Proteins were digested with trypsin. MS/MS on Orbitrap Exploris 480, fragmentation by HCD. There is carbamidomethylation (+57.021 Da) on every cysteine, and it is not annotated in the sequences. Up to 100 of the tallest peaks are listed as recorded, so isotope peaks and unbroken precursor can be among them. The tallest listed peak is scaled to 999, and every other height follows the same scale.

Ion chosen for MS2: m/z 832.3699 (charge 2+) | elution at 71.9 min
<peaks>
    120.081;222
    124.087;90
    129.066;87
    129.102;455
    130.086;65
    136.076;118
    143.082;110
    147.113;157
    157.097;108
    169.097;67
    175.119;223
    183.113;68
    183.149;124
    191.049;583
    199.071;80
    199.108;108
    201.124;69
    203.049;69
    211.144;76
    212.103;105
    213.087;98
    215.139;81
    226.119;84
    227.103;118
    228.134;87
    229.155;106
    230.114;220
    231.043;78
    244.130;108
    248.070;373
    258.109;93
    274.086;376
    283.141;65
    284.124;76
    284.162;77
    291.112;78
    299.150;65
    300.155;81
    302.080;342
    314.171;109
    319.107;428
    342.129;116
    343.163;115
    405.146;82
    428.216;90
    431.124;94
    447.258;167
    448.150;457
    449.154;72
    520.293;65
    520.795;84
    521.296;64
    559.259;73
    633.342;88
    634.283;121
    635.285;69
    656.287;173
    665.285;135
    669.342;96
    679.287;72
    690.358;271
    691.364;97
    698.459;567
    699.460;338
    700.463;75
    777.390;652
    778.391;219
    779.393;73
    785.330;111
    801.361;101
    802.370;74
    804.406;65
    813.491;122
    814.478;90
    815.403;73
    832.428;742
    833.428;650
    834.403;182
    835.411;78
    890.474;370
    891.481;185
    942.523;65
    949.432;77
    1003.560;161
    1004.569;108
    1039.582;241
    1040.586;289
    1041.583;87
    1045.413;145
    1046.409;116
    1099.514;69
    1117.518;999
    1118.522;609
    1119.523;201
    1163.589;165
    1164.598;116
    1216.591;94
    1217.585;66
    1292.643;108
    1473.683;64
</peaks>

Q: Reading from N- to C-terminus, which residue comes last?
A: Lysine (K).

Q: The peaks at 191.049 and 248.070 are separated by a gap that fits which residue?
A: A difference of 57.021 is observed; it matches glycine (G), residue mass 57.021.

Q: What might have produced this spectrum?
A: (carb)-M(ox)GAEVPADSLGDEWK
Estimated confidence: 90%

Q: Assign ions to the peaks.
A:
1117.52	y10
1118.52	y10 iso1
191.05	b1
448.15	b4
129.10	y1-H2O
319.11	b3
248.07	b2
1119.52	y10 iso2
834.40	y7
147.11	y1
634.28	y5
1216.59	y11
258.11	GAE internal
300.16	AEV internal
291.11	a3
835.41	y7 iso1
949.43	y8
284.12	PAD internal
559.26	y10++
449.15	b4 iso1
1099.51	y10-H2O
635.29	y5 iso1
1217.59	y11 iso1
130.09	y1-NH3
1473.68	y14

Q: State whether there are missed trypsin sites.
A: The peptide contains none.